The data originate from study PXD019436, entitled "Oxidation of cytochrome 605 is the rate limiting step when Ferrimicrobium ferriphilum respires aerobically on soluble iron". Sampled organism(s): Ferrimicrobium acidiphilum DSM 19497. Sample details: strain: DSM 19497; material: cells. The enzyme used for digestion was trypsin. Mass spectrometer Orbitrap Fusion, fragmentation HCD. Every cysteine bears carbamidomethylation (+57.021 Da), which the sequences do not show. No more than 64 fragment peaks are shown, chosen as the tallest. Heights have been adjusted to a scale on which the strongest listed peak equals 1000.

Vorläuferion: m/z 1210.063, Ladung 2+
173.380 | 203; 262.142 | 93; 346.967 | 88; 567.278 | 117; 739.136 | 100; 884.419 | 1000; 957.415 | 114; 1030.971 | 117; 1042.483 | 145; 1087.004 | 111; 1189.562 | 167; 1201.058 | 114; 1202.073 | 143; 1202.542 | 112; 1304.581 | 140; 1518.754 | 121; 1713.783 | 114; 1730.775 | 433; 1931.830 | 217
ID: FVIQGGSPTNNDFGTPGYSFADK
ID confidence: fairly high
Alternative assignments: n/a
Chemical formula: C109H155N27O36
Backbone bonds with an ion: 9 of 22
From protein: Peptidyl-prolyl cis-trans isomerase (cypB, A0A0D8FTG1)
Location: 155-177
Protein's organism: Ferrimicrobium acidiphilum
Observed mass: 2418.111 Da
Termini: one end was not made by the enzyme
Order not shown by the fragments: F1-V2, I3-Q4, G5-S7, P8-N11, G14-T15, P16-Y18, S19-A21, D22-K23
Peak labels:
173.380 | 203 "?"; 262.142 | 93 "y2"; 346.967 | 88 "?"; 567.278 | 117 "y5"; 739.136 | 100 "?"; 884.419 | 1000 "y8"; 957.415 | 114 "y19-H2O²⁺"; 1030.971 | 117 "?"; 1042.483 | 145 "y10"; 1087.004 | 111 "y21²⁺"; 1189.562 | 167 "y11"; 1201.058 | 114 "parent-H2O²⁺"; 1202.073 | 143 "?"; 1202.542 | 112 "?"; 1304.581 | 140 "y12"; 1518.754 | 121 "?"; 1713.783 | 114 "?"; 1730.775 | 433 "y16"; 1931.830 | 217 "y19"